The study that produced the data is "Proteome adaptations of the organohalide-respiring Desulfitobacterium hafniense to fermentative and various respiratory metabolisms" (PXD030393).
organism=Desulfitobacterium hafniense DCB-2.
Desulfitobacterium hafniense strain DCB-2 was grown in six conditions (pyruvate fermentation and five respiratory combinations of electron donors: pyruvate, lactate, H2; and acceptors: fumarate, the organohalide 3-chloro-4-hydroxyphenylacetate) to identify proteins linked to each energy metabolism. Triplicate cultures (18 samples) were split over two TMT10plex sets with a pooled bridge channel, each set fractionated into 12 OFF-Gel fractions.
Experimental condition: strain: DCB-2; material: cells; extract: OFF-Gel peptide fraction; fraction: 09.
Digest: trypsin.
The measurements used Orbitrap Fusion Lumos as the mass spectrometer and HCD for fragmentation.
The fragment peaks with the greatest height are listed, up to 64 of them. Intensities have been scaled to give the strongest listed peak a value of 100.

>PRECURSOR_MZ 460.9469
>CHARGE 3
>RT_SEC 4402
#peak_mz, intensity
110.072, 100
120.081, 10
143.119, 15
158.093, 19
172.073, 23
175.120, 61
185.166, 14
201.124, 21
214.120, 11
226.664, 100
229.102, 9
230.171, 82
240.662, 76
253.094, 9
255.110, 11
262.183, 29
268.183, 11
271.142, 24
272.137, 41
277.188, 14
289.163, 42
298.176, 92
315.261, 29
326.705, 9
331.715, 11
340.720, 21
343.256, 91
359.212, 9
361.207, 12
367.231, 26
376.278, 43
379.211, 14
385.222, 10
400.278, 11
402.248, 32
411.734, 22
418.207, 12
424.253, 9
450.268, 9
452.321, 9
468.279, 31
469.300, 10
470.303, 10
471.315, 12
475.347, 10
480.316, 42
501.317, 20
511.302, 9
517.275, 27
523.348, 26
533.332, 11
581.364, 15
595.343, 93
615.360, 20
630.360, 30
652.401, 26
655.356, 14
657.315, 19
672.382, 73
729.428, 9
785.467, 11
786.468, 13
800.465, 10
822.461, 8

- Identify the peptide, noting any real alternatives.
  {"(tmt)-HTLAVLVENR": "99%"}

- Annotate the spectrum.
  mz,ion
175.120,y(1)+
289.163,y(2)+
418.207,y(3)+
517.275,y(4)+
630.360,y(5)+
729.428,y(6)+
800.465,y(7)+
367.231,b(1)+
468.279,b(2)+
581.364,b(3)+
652.401,b(4)+
326.705,b(4)++
158.093,y(1)-NH3+
272.137,y(2)-NH3+
450.268,b(2)-H2O+
595.343,b(9)-NH3++
110.072,immonium H
230.171,whole tag

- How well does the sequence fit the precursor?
  The error is +7.3 ppm relative to the theoretical m/z of 460.9435.

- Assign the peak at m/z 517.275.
  m/z 517.275 is due to y(4)+, that is, the last 4 residues (VENR), charge 1+.

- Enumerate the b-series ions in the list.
  b1, b2, b3 and b4.

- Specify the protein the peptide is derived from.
  Acetolactate synthase small subunit (Dhaf_3616, B8FQU6), residues 3 to 12.